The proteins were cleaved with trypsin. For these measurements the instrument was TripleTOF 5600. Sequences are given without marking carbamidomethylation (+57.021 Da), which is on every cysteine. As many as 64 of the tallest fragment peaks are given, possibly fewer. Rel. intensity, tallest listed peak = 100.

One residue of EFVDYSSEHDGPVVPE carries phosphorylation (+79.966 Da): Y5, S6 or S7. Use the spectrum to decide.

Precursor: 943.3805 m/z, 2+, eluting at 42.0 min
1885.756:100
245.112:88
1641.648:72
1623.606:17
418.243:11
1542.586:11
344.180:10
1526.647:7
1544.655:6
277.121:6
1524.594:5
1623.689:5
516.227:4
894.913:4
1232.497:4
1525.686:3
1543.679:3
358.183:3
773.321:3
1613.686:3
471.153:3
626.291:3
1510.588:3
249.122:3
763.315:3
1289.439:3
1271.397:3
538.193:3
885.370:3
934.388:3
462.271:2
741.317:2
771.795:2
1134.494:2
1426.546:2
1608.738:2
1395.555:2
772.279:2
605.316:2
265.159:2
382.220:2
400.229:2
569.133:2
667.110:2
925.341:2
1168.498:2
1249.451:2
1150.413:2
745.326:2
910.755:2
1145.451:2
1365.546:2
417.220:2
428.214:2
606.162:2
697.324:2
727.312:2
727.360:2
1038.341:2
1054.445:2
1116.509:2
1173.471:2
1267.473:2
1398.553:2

Placement on S7 fits b6 at 741.317 and y10 at 1145.451; placement on S6 does not. A fit to b6 at 741.317, y10 at 1145.451 and y11 at 1232.497 is obtained with S7 and not with Y5. S7 carries the modification: EFVDYSS[+79.9663]EHDGPVVPE.

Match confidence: probable, 95%
Peak annotations: 245.112 y2, 249.122 a2, 277.121 b2, 344.180 y3, 358.183 b3-H2O, 741.317 b6, 771.795 b13(2+), 934.388 p-H2O(2+), 1134.494 y11-H3PO4, 1145.451 y10, 1232.497 y11, 1289.439 b10, 1395.555 y12, 1510.588 y13, 1524.594 b13-H2O, 1542.586 b13, 1543.679 b14-H3PO4, 1623.606 b14-H2O, 1641.648 b14, 1885.756 p